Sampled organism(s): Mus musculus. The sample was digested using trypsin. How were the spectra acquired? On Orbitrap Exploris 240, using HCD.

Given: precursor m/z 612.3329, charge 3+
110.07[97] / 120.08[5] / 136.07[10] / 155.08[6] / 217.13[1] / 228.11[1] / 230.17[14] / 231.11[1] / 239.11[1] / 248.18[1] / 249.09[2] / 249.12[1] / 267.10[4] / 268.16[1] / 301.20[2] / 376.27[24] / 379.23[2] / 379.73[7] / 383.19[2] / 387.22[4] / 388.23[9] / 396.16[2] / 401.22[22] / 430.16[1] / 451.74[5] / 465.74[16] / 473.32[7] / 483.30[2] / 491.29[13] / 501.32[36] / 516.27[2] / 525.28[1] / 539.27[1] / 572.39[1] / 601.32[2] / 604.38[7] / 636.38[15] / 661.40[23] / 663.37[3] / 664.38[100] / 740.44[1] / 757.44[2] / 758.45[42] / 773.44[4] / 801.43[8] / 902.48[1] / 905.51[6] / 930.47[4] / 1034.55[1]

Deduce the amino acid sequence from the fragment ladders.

In neutral form, the 3+ precursor at m/z 612.3329 has a mass of 1833.977 Da.

Beginning at water plus a proton (19.018), read the y ions from the C-terminus:
y1 376.27: +357.25 = K(+229.16)
y2 491.29: +115.02 = D
y3 604.38: +113.09 = L/I
y4 661.40: +57.02 = G
y5 758.45: +97.05 = P
y6 905.51: +147.06 = F
y7 1034.55: +129.04 = E
The whole peptide (MH+) lies 800.43 above the last y ion, matching an unresolved gap

b fragments, read from the N-terminus, starting with one proton (1.007):
b1 301.20: +300.19 = A with the terminal +229.16
b2 388.23: +87.03 = S
b3 501.32: +113.09 = L/I
b4 664.38: +163.06 = Y
b5 801.43: +137.05 = H
b6 930.47: +129.04 = E

The spectrum matches (tmt)-ASLYHEFPGLDK(tmt), whose calculated mass is 1834.003 Da. The masses do not tell L from I, so that choice is not read from the ladders.

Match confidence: high
Fragment ions:
* 664.38 = b(4)
* 110.07 = immonium H
* 758.45 = y(5)
* 501.32 = b(3)
* 376.27 = y(1)
* 661.40 = y(4)
* 401.22 = b(5)++
* 465.74 = b(6)++
* 636.38 = a(4)
* 230.17 = cleaved tag
* 491.29 = y(2)
* 136.07 = immonium Y
* 388.23 = b(2)
* 801.43 = b(5)
* 473.32 = a(3)
* 604.38 = y(3)
* 379.73 = y(5)++
* 905.51 = y(6)
* 155.08 = int(PG)
* 120.08 = immonium F
* 930.47 = b(6)
* 773.44 = a(5)
* 267.10 = int(HE)
* 301.20 = b(1)
* 383.19 = int(PGLD)
* 249.09 = int(HE-H2O)
* 483.30 = b(3)-H2O
* 539.27 = b(7)++
* 902.48 = a(6)
* 268.16 = int(PGL)
* 239.11 = int(HE-CO)
* 740.44 = y(5)-H2O
* 1034.55 = y(7)
* 430.16 = int(YHE)